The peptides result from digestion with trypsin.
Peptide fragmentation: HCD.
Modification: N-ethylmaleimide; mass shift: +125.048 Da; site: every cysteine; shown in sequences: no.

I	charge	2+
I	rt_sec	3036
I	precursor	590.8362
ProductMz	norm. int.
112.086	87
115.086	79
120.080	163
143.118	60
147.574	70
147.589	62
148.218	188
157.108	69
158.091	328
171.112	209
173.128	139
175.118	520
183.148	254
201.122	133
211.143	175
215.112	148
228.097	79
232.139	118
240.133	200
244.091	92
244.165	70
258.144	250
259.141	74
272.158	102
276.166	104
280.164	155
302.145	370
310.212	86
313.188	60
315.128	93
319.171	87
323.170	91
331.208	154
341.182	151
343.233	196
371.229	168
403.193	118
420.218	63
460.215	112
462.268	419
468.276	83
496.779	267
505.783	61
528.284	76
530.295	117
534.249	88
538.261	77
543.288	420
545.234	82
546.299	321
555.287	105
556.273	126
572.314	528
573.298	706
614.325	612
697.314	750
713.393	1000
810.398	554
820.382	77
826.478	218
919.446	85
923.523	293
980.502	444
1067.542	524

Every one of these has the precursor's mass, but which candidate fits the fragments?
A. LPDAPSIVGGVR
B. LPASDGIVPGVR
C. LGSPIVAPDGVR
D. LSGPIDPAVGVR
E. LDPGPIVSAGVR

C, that is, LGSPIVAPDGVR. Count of matched b and y ions: 3 for A, 3 for B, 12 for C, 9 for D and 2 for E.

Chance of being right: 0.99
Annotation:
713.393	y7
614.325	y6
175.118	y1
543.288	y5
462.268	y9++
158.091	y1-NH3
923.523	y9
496.779	y10-H2O++
258.144	b3
826.478	y8
171.112	b2
240.133	b3-H2O
331.208	y3
112.086	Imm-R-NH3
310.212	int(PIV)
468.276	b5
157.108	y1-H2O
505.783	y10++
143.118	a2
Probably co-isolated: ISGLIYEETR/2 at m/z 590.81, with b2 201.122, y2 276.166, b4 371.229, y4 534.249, y5 697.314, y6 810.398, y8 980.502